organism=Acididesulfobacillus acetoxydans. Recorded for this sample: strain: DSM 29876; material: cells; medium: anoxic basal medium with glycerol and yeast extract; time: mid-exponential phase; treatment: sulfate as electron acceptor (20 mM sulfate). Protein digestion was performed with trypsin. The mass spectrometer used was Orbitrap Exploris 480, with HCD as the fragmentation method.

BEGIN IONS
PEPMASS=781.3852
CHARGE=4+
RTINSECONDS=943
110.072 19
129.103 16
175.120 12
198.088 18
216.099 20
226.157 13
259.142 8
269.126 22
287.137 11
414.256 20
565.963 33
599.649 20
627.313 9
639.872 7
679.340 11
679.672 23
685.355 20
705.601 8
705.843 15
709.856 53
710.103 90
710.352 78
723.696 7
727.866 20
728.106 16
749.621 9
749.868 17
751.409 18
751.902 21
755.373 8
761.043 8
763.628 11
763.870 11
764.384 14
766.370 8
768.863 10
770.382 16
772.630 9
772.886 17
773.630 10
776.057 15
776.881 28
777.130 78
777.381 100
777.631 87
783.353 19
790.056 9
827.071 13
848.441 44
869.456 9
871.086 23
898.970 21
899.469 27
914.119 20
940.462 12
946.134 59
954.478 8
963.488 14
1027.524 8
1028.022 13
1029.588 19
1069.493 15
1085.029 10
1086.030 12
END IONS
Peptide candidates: {"AGSAPKDQAQDQETHGGATSSAAEHFLRVR": "probable"}
Modifications: none
Chemical formula: C129H204N44O47
Calculated monoisotopic mass: 3121.4925 Da
Intensity explained: 57%
Bonds covered: 15 of 29
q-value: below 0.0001
Protein match: YvlB/LiaX N-terminal domain-containing protein (DEACI_0703, A0A8S0WLK9)
Location: 46-75
Species: Acididesulfobacillus acetoxydans
Observed mass: 3121.512 Da
Fragment annotation: 175.120 y(1) | 414.256 y(6)++ | 751.409 y(14)++ | 848.441 y(16)++ | 565.963 y(16)+++ | 898.970 y(17)++ | 599.649 y(17)+++ | 963.488 y(18)++ | 1027.524 y(19)++ | 685.355 y(19)+++ | 1085.029 y(20)++ | 723.696 y(20)+++ | 766.370 y(21)+++ | 790.056 y(22)+++ | 871.086 y(24)+++ | 946.134 y(26)+++ | 763.628 y(29)++++ | 216.099 b(3) | 287.137 b(4) | 627.313 b(7) | 755.373 b(8) | 954.478 b(10) | 1069.493 b(11) | 198.088 b(3)-H2O | 269.126 b(4)-H2O | 259.142 a(4) | 776.881 precursor-H2O++++ | 777.130 precursor-NH3++++ | 110.072 imm. H | 777.381 precursor-NH3++++ isotope | 777.631 precursor-NH3++++ 2nd isotope | 899.469 y(17)++ isotope | 1028.022 y(19)++ isotope